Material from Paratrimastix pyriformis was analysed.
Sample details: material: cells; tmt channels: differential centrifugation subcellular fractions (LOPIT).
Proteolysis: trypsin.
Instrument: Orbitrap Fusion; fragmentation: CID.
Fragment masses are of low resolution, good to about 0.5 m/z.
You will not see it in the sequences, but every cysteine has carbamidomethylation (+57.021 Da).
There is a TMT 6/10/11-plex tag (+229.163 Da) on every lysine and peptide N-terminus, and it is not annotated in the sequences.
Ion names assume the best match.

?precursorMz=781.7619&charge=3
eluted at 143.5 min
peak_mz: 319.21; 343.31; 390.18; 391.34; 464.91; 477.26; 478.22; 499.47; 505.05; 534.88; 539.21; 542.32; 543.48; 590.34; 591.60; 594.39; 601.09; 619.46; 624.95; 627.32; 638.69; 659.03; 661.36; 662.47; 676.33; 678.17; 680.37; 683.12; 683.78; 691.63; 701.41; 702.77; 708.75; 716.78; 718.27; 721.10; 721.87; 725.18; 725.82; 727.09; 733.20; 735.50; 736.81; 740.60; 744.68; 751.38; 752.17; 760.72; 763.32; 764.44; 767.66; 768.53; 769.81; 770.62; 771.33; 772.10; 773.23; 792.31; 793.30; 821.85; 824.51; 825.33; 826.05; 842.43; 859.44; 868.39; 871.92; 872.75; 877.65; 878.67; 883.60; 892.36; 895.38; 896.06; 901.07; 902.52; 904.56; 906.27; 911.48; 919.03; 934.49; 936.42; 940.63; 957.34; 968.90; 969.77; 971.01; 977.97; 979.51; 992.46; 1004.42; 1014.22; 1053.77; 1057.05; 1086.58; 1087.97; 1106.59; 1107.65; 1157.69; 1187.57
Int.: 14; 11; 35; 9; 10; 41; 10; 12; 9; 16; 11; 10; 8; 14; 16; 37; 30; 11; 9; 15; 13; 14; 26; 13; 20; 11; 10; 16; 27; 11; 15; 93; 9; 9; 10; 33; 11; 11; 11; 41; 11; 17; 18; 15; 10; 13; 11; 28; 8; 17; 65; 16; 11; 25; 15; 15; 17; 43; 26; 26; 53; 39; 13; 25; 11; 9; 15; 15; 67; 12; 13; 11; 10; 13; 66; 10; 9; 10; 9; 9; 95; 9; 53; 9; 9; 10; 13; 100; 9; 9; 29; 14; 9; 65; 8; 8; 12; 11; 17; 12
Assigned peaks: 319.21 y3; 343.31 b1; 390.18 y4; 391.34 y4 isotope; 477.26 y5; 478.22 y5 isotope; 590.34 y6; 661.36 y7; 662.47 y7 isotope; 727.09 b13^2+; 767.66 b14-18^2+; 792.31 y8; 793.30 y8 isotope; 824.51 b5; 877.65 b16^2+; 934.49 b17^2+; 977.97 b18^2+; 1057.05 b20^2+; 1106.59 y12; 1107.65 y12 isotope
Suggested sequence: LPVWVPSGATGASVMAISASGR
Match probability: 0.99
PTMs: only the fixed ones
Calculated monoisotopic mass: 2342.2619 Da
Explained intensity: 36%
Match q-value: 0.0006
Protein match: ALG3 protein (PAPYR_10632, A0ABQ8U8D8)
Position in protein: 200-221
Species: Paratrimastix pyriformis
Stretches of unproven order: P2-V5, P6-T10, G11-S13, G21-R22